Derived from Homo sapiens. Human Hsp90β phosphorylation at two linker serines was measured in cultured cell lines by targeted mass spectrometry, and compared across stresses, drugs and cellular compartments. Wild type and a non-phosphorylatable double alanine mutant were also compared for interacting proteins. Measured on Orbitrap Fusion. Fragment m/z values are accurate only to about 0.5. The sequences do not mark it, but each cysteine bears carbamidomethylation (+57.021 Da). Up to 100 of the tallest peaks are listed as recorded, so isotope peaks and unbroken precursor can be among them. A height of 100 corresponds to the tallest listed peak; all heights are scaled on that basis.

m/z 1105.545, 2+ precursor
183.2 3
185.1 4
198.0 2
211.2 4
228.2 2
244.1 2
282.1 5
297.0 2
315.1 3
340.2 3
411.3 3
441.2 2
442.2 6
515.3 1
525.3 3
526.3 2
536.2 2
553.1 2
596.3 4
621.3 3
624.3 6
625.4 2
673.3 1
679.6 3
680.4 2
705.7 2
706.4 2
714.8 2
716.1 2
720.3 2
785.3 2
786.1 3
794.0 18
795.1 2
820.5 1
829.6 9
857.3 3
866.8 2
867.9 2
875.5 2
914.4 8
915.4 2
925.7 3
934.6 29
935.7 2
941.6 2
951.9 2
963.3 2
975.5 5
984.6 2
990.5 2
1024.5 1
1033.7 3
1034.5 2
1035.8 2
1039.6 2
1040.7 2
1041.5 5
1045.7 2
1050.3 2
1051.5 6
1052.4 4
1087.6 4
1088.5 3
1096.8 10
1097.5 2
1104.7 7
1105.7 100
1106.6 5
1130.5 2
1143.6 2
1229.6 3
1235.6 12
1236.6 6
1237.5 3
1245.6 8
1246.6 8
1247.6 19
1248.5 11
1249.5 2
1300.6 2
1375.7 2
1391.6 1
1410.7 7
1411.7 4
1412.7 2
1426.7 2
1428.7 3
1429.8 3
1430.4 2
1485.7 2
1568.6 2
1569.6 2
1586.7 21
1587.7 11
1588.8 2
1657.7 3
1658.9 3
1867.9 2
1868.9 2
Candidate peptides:
1. EGGVPLAPNQPVHGTQADQER(+10.01), 99%
Modified residues: a heavy SILAC label on R21
Elemental formula: C86[13C]6H146N26[15N]4O33
Calculated monoisotopic mass: 2209.0751 Da
Intensity explained: 41%
Bond coverage: 11 of 20
Taxon: Homo sapiens
Precursor neutral mass: 2209.075 Da
Order not fixed by the main ion series: E1-G3, P5-L6, P8-N9, P11-V12, T15-D18, Q19-E20
Assigned peaks: 185.1 y1, 244.1 b3, 315.1 a4, 442.2 y3, 525.3 a6, 536.2 b6-NH3, 596.3 a7, 624.3 b7, 625.4 b7 M+1, 794.0 y14(2+), 829.6 y15(2+), 857.3 y7, 914.4 y8, 915.4 y8 M+1, 934.6 y17(2+), 963.3 b10, 1051.5 y9, 1052.4 y9 M+1, 1096.8 precursor-H2O(2+), 1229.6 y11-H2O, 1247.6 y11, 1248.5 y11 M+1, 1375.7 y12, 1426.7 a15, 1568.6 y14-H2O, 1586.7 y14, 1587.7 y14 M+1, 1657.7 y15, 1658.9 y15 M+1, 1867.9 y17